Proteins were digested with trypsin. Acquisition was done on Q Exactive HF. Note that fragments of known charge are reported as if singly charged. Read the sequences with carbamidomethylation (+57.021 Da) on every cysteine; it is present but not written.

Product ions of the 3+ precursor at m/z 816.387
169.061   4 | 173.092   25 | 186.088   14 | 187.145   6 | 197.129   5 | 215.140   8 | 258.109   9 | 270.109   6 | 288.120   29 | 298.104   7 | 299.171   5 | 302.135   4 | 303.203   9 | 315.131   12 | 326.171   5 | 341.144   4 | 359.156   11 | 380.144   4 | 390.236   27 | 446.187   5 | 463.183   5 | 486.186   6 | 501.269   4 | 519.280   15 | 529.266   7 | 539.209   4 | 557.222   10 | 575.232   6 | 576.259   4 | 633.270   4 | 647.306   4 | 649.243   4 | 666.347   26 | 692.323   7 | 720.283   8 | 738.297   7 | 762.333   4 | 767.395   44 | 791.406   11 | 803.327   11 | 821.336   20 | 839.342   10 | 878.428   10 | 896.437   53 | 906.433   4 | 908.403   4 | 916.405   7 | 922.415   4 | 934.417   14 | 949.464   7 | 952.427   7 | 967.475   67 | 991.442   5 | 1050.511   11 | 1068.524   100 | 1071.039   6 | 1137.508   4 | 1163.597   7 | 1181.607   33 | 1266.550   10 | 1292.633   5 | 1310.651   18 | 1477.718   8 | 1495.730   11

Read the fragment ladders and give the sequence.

Precursor (3+) at m/z 816.387: neutral mass 2446.139 Da.

y ions read from the C-terminal end; the starting point is water plus a proton (19.018):
y 303.203: +284.185 = a gap, perhaps K + R
y 390.236: +87.033 = S
y 519.280: +129.044 = E
y 666.347: +147.067 = F
y 767.395: +101.048 = T
y 896.437: +129.042 = E
y 967.475: +71.038 = A
y 1068.524: +101.049 = T
y 1181.607: +113.083 = L/I
y 1310.651: +129.044 = E
y 1495.730: +185.079 = a gap, perhaps A + N, or G + Q
Intact peptide (MH+) less the final y ion: 951.42 = a stretch of undetermined residues

b ladder, starting at 1.007 for a proton, read from the N-terminus:
b2 173.092: +172.085 = a gap, perhaps A + T
b3 288.120: +115.028 = D
b4 359.156: +71.036 = A
b5 446.187: +87.031 = S
b6 575.232: +129.045 = E
b7 738.297: +163.065 = Y
b8 839.342: +101.045 = T
b9 952.427: +113.085 = L/I
b11 1137.508: +185.081 = a gap, perhaps A + N, or G + Q
b12 1266.550: +129.042 = E

Reading, N- to C-terminus: (172.085 Da)DASEYTL(185.081 Da)ELTAETFES(284.185 Da) (unresolved stretches are given as masses). L is written for L/I.

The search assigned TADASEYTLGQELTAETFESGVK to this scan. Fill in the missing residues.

TA weighs 172.085, for the gap of 172.085.
GQ weighs 185.080, for the gap of 185.081.
GVK weighs 284.185, for the gap of 284.185.
Total: 2446.139 Da calculated, 2446.139 Da from the precursor.

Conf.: 99%
Peak labels: 173.092: b_2, 186.088: int(GQ), 187.145: int(TL-CO), 197.129: int(TL-H2O), 215.140: int(TL), 258.109: int(QE), 270.109: b_3-H2O, 288.120: b_3, 299.171: int(LGQ), 302.135: int(TAE), 303.203: y_3, 315.131: int(GQE), 341.144: b_4-H2O, 359.156: b_4, 380.144: int(SEY), 390.236: y_4, 446.187: b_5, 501.269: y_5-H2O, 519.280: y_5, 557.222: b_6-H2O, 575.232: b_6, 666.347: y_6, 720.283: b_7-H2O, 738.297: b_7, 767.395: y_7, 821.336: b_8-H2O, 839.342: b_8, 878.428: y_8-H2O, 896.437: y_8, 934.417: b_9-H2O, 949.464: y_9-H2O, 952.427: b_9, 967.475: y_9, 991.442: b_10-H2O, 1050.511: y_10-H2O, 1068.524: y_10, 1137.508: b_11, 1163.597: y_11-H2O, 1181.607: y_11, 1266.550: b_12, 1292.633: y_12-H2O, 1310.651: y_12, 1477.718: y_14-H2O, 1495.730: y_14